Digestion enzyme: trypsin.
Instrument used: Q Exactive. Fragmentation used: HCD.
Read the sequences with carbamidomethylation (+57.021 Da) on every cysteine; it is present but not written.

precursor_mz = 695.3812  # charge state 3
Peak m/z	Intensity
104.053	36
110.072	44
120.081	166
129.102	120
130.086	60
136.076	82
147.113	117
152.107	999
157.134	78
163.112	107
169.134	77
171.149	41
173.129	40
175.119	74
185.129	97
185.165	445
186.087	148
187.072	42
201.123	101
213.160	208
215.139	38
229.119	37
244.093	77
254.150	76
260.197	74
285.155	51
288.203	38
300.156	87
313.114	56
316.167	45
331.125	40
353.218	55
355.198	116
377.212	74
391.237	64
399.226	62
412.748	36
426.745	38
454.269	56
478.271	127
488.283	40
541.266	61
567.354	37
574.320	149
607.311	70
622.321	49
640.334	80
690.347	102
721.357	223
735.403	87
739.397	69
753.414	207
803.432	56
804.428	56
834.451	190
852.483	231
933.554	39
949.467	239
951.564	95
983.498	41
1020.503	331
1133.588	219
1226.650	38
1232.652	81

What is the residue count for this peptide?
Residue count: 19.

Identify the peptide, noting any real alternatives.
  LVGETGK[Crotonyl]VVLADINESMLK	99%

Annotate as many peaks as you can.
185.165 -> a2 | 1020.503 -> y9 | 949.467 -> y8 | 852.483 -> b8 | 721.357 -> y6 | 1133.588 -> y10 | 213.160 -> b2 | 753.414 -> b7 | 478.271 -> y4 | 129.102 -> y1-H2O | 147.113 -> y1 | 355.198 -> internal TGK[Crotonyl] | 201.123 -> internal DI-CO | 185.129 -> internal LA | 300.156 -> internal LAD | 735.403 -> b7-H2O | 1232.652 -> y11 | 157.134 -> internal LA-CO | 244.093 -> internal NE | 254.150 -> internal GK[Crotonyl] | 260.197 -> y2 | 377.212 -> b7++ | 607.311 -> y5 | 391.237 -> y3 | 399.226 -> b4 | 130.086 -> y1-NH3 | 454.269 -> internal TGK[Crotonyl]V | 313.114 -> internal NES-H2O | 353.218 -> internal GK[Crotonyl]V | 187.072 -> internal GE | 331.125 -> internal NES | 426.745 -> b8++ | 229.119 -> internal DI | 104.053 -> immonium M

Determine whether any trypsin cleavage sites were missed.
No, none.